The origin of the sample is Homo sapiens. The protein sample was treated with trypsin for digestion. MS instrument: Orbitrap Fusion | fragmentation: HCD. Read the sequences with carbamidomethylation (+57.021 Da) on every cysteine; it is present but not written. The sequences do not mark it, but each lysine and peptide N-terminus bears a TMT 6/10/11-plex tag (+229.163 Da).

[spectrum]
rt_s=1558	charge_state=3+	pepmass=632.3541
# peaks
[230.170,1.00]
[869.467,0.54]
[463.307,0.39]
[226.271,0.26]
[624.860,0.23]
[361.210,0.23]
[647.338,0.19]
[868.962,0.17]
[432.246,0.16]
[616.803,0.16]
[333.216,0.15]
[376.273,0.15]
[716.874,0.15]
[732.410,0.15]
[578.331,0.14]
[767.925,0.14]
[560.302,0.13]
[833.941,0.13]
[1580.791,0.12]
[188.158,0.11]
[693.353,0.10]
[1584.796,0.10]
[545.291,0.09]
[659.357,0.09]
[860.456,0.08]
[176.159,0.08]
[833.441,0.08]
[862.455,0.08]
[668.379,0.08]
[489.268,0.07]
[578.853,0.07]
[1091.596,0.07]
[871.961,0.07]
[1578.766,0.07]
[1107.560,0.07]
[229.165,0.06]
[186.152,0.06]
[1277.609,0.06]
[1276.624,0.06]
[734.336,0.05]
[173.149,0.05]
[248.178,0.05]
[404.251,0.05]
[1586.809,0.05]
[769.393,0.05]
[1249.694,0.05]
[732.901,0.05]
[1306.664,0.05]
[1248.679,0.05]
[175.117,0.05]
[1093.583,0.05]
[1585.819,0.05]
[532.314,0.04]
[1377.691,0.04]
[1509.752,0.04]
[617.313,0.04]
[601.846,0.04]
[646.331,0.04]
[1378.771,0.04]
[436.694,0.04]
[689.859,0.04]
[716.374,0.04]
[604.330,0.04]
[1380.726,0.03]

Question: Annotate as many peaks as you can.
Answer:
y1 +K	376.273
y2 +S	463.307
y3 +D	578.331
y4 +D	693.353
y7(2+) +PTK	624.860
y8(2+) +S	668.379
y10(2+) +GA	732.410
y11(2+) +A	767.925
b1 +M	361.210
b2 +A	432.246
b3 +G	489.268
b4 +A	560.302
b5 +S	647.338
b8(2+) +PTK	601.846
b9(2+) +D	659.357
b10(2+) +D	716.874
a1	333.216
a2	404.251
cleaved tag	230.170

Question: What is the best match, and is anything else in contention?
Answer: MAGASPTKDDSK
Conf.: very high
Alternatives: none in contention

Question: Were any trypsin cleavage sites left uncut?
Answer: 1 left uncut: after K8.

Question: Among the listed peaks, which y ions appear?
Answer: y1, y2, y3, y4, y7, y8, y10 and y11.